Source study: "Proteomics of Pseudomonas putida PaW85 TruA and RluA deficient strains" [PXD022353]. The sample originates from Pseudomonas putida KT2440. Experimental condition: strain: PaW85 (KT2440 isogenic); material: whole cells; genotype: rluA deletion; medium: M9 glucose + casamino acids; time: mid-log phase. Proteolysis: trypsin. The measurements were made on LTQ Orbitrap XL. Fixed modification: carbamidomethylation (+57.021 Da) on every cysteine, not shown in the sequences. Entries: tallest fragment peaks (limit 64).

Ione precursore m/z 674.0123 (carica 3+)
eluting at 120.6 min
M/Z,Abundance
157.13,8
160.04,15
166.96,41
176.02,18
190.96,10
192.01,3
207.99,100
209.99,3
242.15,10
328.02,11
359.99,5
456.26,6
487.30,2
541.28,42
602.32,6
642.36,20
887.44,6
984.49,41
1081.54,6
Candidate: IQQQLVDNPPGGMPVAEAR
Match confidence: very likely
Calculated mass: 2019.0208 Da
Error: -2.8 ppm
Bonds covered: 5 of 18
Observed mass: 2019.015 Da
Ion assignments:
ion	m/z
b2	242.15
y11²⁺	541.28
y6	642.36
y9	887.44
y10	984.49
y11	1081.54